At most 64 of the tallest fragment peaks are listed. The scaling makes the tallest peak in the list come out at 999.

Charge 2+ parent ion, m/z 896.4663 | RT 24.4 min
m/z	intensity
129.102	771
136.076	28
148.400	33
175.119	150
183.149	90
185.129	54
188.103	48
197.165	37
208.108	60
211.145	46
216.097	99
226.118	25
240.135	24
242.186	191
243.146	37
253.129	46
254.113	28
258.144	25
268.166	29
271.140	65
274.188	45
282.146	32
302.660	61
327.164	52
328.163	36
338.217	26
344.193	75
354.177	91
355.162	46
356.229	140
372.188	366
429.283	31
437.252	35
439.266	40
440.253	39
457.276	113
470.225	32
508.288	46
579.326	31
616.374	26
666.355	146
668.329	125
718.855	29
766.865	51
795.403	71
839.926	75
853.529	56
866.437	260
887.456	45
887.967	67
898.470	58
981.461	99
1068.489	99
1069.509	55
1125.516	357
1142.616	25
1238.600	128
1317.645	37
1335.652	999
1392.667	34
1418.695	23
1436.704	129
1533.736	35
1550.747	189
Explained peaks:
136.08 → imm Y
175.12 → y1
183.15 → int PL-CO
188.10 → int NT-CO
211.15 → int PL
216.10 → int NT
240.14 → int LGS-H2O
242.19 → b2
243.15 → int KN
258.14 → int LGS
268.17 → int PLG
274.19 → y2
338.22 → b3-H2O
344.19 → int KNT
356.23 → b3
429.28 → a4
437.25 → y3
439.27 → b4-H2O
440.25 → b4-NH3
457.28 → b4
470.23 → int PLGSD
508.29 → y4
579.33 → y5
666.36 → y6
668.33 → y13^2+
718.86 → y14^2+
766.87 → y15-H2O^2+
795.40 → y7
839.93 → y16^2+
866.44 → y8
887.46 → p-H2O^2+
981.46 → y9
1068.49 → y10
1125.52 → y11
1238.60 → y12
1317.65 → y13-H2O
1335.65 → y13
1418.70 → y14-H2O
1436.70 → y14
1550.75 → y15
Suggested sequence: IKNTPLGSDAESAAYVR, probability 99%
Modified residues: none; Molecular formula: C77H126N22O27; Monoisotopic mass: 1790.9163 Da; Intensity explained: 66%; Cleavages seen: 16 of 16; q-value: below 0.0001; From protein: Leukotriene A 4 hydrolase (EmuJ_000972400, A0A068YFE2); Protein positions: 487-503; Organism: Echinococcus multilocularis; Observed mass: 1790.918 Da

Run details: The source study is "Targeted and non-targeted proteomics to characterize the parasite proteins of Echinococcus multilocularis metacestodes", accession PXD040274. Sample: Echinococcus multilocularis. Experimental condition: material: metacestode vesicle tissue; method: nanoLC C18, Q Exactive, data-dependent label-free. For digestion, trypsin was used. The data were collected using HCD fragmentation.